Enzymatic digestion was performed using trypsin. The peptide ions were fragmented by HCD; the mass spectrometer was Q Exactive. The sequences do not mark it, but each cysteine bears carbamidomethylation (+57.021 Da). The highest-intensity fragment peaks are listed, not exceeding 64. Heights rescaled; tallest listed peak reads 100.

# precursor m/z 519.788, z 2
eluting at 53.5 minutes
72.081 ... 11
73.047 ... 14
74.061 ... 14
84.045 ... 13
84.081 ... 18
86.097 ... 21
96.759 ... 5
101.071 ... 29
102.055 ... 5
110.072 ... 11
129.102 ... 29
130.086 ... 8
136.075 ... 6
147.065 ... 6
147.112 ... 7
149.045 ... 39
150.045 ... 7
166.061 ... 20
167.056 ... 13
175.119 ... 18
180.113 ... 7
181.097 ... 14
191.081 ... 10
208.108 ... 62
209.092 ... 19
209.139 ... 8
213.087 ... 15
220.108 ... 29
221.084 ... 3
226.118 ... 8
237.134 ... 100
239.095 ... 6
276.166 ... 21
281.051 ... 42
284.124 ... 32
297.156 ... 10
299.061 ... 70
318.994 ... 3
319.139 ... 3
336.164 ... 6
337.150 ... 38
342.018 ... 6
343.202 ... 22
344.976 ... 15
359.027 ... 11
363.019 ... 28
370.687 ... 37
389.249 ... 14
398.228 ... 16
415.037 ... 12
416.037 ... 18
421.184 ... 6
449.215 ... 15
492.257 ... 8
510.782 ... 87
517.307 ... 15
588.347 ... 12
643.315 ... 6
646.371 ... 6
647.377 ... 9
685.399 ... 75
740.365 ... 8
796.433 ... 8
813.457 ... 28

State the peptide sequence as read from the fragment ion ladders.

The neutral mass is 1037.561 Da for the 2+ precursor at m/z 519.788.

The y-ion series, read from the C-terminus, with a start of 19.018 (water plus a proton):
y1 175.119: +156.101 = R
y2 276.166: +101.047 = T
y3 389.249: +113.083 = L/I
y4 517.307: +128.058 = Q
y5 588.347: +71.040 = A
y6 685.399: +97.052 = P
y7 813.457: +128.058 = Q
Gap from the last y ion to MH+: 225.11 = possibly P + Q (order not shown)

Partial sequence: [gap 225.11]QPAQLTR. Leu and Ile weigh the same, so both are written L.

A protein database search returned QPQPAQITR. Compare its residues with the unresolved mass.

QP weighs 225.111, for the gap of 225.11.
The peptide's calculated mass is 1037.562 Da.

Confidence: firm, 99%
Assignments:
ion	m/z
y1+	175.119
y2+	276.166
y3+	389.249
y4+	517.307
y5+	588.347
y6+	685.399
y6++	343.202
y7+	813.457
b2+	226.118
y7-NH3+	796.433
y7-H2O++	398.228
b2-H2O+	208.108
b2-NH3+	209.092
b3-H2O+	336.164
b3-NH3+	337.150
a1+	101.071
prec-H2O++	510.782
int. QPA	297.156
imm(T)	74.061
imm(Q-NH3)	84.045
imm(L/I)	86.097